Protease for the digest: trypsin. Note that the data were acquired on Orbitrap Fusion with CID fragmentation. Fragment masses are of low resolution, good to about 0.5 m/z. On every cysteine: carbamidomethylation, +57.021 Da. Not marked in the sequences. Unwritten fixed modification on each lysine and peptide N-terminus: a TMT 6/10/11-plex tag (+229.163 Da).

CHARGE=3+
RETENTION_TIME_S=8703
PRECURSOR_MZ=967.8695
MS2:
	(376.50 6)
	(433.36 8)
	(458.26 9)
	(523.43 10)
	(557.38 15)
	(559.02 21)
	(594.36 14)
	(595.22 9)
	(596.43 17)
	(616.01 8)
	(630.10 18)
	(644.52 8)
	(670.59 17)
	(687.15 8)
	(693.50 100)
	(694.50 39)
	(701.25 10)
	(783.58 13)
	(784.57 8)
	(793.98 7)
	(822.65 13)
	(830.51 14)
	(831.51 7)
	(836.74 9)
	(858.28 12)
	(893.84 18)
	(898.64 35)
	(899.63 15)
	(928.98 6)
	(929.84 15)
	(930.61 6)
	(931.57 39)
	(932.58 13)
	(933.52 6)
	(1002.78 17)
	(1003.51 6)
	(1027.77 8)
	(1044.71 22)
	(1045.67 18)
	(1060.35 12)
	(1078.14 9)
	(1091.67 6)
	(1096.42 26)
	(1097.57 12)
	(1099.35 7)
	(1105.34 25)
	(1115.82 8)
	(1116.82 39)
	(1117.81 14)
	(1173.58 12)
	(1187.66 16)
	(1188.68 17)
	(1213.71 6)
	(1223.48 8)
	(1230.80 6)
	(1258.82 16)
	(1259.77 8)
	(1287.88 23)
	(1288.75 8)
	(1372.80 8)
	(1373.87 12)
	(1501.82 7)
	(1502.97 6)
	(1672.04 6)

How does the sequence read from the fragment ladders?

Precursor m/z = 967.8695, charge = 3+, neutral mass = 2900.587 Da.

y series read C-terminus first; origin at water plus a proton (19.018):
y1 376.50: +357.48 = K(+229.16)
y2 433.36: +56.86 = G
y3 596.43: +163.07 = Y
y4 693.50: +97.07 = P
y5 830.51: +137.01 = H
y6 931.57: +101.06 = T
y7 1044.71: +113.14 = L/I
y8 1230.80: +186.09 = W
y9 1287.88: +57.08 = G
What remains between the final y ion and the whole peptide (MH+)? 1613.71 = unidentified residues

From a start of one proton (1.007), the b ions read from the N-terminal end:
b2 458.26: +457.25 = a gap, perhaps D + L/I, or E + V, or M + P, or N + N, after taking off the terminal +229.16
b3 557.38: +99.12 = V
b4 670.59: +113.21 = L/I
b5 783.58: +112.99 = L/I
b6 898.64: +115.06 = D
b ion 1187.66: +289.02 = a gap, perhaps C(+57.02) + E
b ion 1258.82: +71.16 = A
b ion 1372.80: +113.98 = tentatively N, or G + G
b ion 1501.82: +129.02 = E
b ion 1672.04: +170.22 = a gap, perhaps A + V, or G + L/I

From b 1501.82, y 1287.88 and the neutral mass: 112.90 = L/I

What the steps support is [gap 457.25]VLLD[gap 289.02]A[gap 113.98]ELGWLTHPYGK; they leave the rest open. Mass does not tell L from I, so L stands for either.

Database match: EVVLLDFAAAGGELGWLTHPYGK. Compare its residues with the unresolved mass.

Gap 457.25 -> [+229.1629]-EV (457.274)
Gap 289.02 -> FAA (289.143)
Gap 113.98 -> GG (114.043)
The peptide's calculated mass is 2900.584 Da.

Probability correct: 0.99
Fragment assignments: 376.50 is y1, 433.36 is y2, 458.26 is b2, 557.38 is b3, 559.02 is b8²⁺, 596.43 is y3, 616.01 is y8²⁺, 630.10 is b10²⁺, 644.52 is y9²⁺, 670.59 is b4, 687.15 is b12²⁺, 693.50 is y4, 694.50 is y4 13C, 701.25 is y10²⁺ or y18-H2O³⁺, 783.58 is b5, 784.57 is b5 13C, 793.98 is y12²⁺, 822.65 is y13²⁺, 830.51 is y5, 831.51 is y5 13C, 836.74 is b15²⁺, 858.28 is y14²⁺, 893.84 is y15²⁺, 898.64 is b6, 899.63 is b6 13C, 928.98 is y16²⁺, 929.84 is b16²⁺, 931.57 is y6, 932.58 is y6 13C, 1002.78 is y17²⁺, 1027.77 is b18-H2O²⁺ or b7-H2O, 1044.71 is y7, 1060.35 is y18²⁺, 1096.42 is b19-H2O²⁺, 1105.34 is b19²⁺, 1116.82 is y19²⁺ or b8, 1173.58 is y20²⁺, 1187.66 is b9, 1230.80 is y8, 1258.82 is b10, 1259.77 is b10 13C, 1287.88 is y9, 1288.75 is y9 13C, 1372.80 is b12, 1501.82 is b13, 1502.97 is b13 13C, 1672.04 is b15